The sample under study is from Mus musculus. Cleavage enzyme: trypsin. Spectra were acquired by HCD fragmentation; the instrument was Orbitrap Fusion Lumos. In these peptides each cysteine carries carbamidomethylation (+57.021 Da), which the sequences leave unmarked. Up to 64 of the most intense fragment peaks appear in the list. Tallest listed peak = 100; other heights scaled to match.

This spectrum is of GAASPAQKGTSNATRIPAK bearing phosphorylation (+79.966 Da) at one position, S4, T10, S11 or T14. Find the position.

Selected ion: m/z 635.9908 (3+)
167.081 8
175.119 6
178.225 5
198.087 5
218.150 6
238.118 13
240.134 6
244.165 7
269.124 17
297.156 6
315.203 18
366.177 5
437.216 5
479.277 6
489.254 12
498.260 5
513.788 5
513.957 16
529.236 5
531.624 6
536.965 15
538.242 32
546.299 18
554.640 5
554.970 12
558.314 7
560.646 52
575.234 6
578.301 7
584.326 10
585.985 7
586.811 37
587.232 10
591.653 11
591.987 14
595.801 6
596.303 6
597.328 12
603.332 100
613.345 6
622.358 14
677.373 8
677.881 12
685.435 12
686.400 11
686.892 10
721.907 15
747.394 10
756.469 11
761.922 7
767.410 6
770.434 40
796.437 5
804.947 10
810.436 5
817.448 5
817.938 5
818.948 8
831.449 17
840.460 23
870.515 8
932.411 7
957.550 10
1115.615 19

The modification is on S4: GAAS[Phospho]PAQKGTSNATRIPAK. What is seen for y14++ at 721.907, y15++ at 770.434 and y11 at 1115.615 fits S4 and does not fit T10. Looking at y14++ at 721.907, y15++ at 770.434 and y11 at 1115.615, the match is with S4, not with S11. S4 fits y14++ at 721.907, y15++ at 770.434 and y11 at 1115.615; the alternative, T14, fails to.

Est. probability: 99%
Ions assigned:
y2: 218.150
b4-H3PO4: 269.124
int(PAQ): 297.156
y3: 315.203
b5-H3PO4: 366.177
b6-H3PO4: 437.216
y9++: 479.277
y11++: 558.314
precursor-H3PO4+++: 603.332
y12++: 622.358
y13-NH3++: 677.881
y6: 685.435
y14++: 721.907
b16-H3PO4++: 747.394
y7: 756.469
y15-NH3++: 761.922
y15++: 770.434
y16-H3PO4++: 804.947
y17-H3PO4++: 840.460
y8: 870.515
y9: 957.550
y11: 1115.615